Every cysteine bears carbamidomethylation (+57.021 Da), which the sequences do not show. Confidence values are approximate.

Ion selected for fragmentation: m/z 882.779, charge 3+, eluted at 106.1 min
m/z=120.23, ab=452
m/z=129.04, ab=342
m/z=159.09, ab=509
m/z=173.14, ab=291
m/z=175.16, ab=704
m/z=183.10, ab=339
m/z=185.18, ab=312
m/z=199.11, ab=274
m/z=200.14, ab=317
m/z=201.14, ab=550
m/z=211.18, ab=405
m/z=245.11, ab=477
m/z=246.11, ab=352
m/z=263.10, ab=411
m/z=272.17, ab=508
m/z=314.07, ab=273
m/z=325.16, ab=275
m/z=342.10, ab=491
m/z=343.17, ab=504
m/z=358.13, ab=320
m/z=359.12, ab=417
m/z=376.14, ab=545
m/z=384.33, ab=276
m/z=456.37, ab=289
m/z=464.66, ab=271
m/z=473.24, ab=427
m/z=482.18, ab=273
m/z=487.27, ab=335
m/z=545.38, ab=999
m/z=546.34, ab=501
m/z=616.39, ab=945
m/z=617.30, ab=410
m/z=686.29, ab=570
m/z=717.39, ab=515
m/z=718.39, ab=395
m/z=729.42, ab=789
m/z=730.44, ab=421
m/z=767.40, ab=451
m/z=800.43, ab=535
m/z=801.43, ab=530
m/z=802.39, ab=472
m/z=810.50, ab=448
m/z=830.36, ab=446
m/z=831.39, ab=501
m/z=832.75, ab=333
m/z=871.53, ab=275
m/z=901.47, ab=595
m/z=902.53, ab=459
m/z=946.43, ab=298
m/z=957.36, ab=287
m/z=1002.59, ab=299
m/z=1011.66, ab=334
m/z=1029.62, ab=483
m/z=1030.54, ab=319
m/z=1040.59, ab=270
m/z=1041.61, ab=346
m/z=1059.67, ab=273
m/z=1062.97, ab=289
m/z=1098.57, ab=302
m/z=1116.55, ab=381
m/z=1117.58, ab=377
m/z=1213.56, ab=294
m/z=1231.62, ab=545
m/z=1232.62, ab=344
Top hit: M[+15.9949]DLGFHIPIFDIDGGTTAIAGELAR (0.99)
Formula: C118H184N30O37S
Monoisotopic mass: 2645.3159 Da
Share of listed intensity explained: 38%
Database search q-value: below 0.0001
Residues whose order the peaks leave open: M1-D2, G4-H6, F10-I12, I19-A20, G21-L23
Annotation: 175.16 y1; 246.11 y2; 263.10 b2; 358.13 b3-H2O; 359.12 y3 or b6²⁺; 376.14 b3; 464.66 b8²⁺; 545.38 y5; 616.39 y6 or y13²⁺; 717.39 b6; 729.42 y7; 800.43 y8; 830.36 b7; 901.47 y9; 1002.59 y10; 1040.59 b9; 1059.67 y11; 1116.55 y12; 1213.56 y13-H2O; 1231.62 y13; 1232.62 y13 isotope

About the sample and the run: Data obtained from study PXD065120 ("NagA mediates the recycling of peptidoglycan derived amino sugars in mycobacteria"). The material is from Mycolicibacterium smegmatis. Sample conditions: material: whole cells; medium: Middlebrook 7H9; time: mid-exponential phase (OD600 0.8); genotype: nagA deletion mutant. The enzyme used for digestion was trypsin. The mass spectrometer used for acquisition was Orbitrap Fusion. Fragment m/z values are accurate only to about 0.5.